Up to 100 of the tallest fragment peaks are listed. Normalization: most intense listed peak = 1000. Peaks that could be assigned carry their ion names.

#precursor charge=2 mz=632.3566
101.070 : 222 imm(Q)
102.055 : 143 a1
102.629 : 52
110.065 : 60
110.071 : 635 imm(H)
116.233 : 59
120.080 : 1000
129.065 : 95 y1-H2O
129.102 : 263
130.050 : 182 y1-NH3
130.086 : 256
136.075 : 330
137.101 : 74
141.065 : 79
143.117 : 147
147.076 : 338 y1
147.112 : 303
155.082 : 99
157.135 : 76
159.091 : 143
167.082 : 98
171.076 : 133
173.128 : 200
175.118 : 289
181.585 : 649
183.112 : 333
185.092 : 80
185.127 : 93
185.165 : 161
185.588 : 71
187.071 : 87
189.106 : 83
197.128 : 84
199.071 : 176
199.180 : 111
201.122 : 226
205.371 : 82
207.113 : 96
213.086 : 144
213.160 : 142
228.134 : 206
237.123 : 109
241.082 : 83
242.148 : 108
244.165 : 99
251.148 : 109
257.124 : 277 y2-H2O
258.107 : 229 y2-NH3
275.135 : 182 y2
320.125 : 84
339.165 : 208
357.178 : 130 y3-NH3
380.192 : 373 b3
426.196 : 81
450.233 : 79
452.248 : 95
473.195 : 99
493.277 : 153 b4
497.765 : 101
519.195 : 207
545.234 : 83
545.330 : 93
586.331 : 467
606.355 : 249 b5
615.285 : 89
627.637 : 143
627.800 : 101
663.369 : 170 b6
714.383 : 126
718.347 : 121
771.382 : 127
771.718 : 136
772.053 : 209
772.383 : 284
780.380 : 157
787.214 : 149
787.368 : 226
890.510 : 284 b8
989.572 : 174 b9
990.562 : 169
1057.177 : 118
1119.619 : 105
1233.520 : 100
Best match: ELHLLGVQVQQ
How sure: tentative, 55%
Also possible: LEHLLGVQVQQ (tentative, 45%)
Precursor neutral mass: 1262.699 Da

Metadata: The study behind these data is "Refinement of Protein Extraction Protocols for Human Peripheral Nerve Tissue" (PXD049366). Sample: Homo sapiens. Protein digestion was performed with trypsin. For these measurements the instrument was Orbitrap Eclipse and fragmentation was done by HCD.